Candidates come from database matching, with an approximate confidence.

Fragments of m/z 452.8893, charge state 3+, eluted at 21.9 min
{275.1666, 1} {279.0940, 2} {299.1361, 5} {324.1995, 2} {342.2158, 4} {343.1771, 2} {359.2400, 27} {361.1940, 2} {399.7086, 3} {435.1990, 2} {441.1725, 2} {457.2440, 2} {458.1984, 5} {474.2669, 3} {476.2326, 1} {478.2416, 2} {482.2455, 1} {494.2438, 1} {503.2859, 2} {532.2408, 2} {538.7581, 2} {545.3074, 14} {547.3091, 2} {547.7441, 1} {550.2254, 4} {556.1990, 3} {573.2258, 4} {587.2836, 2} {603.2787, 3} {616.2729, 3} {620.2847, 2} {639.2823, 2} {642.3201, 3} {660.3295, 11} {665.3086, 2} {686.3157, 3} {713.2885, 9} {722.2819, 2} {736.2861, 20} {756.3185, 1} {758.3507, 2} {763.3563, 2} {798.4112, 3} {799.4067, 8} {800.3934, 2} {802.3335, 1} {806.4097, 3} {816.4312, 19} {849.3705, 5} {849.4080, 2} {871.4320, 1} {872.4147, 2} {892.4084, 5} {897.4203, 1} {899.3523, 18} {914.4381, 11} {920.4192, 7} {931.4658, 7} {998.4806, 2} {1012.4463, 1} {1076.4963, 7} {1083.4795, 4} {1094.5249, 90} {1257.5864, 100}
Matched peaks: 359.2400 y3 +LAR, 474.2669 y4 +D, 545.3074 y5 +A, 660.3295 y6 +D, 816.4312 y7 +R, 931.4658 y8 +D, 1094.5249 y9 +Y, 1257.5864 y10 +Y, 342.2158 y3-NH3, 457.2440 y4-NH3, 642.3201 y6-H2O, 799.4067 y7-NH3, 914.4381 y8-NH3, 538.7581 y9-H2O²⁺, 620.2847 y10-H2O²⁺, 547.7441 b9-NH3²⁺, 435.1990 int. YDR, 458.1984 int. DRDA, 550.2254 int. YDRD
Sequence: VYYDRDADLAR
Conf.: very strong
Could also be: none found
PTMs: none
Chemical formula: C59H89N17O20
Theoretical neutral mass: 1355.6470 Da
Error: -0.7 ppm
Matched intensity: 67%
Source protein: Ketol-acid reductoisomerase (NADP(+)) (ilvC, B8GXW2)
Species: Caulobacter vibrioides
Residues whose order the peaks leave open: L9-R11

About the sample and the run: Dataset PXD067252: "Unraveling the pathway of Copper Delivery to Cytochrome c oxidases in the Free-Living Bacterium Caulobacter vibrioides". The biological source of the sample is Caulobacter vibrioides NA1000. Protein cleavage by trypsin. Instrument = timsTOF Pro.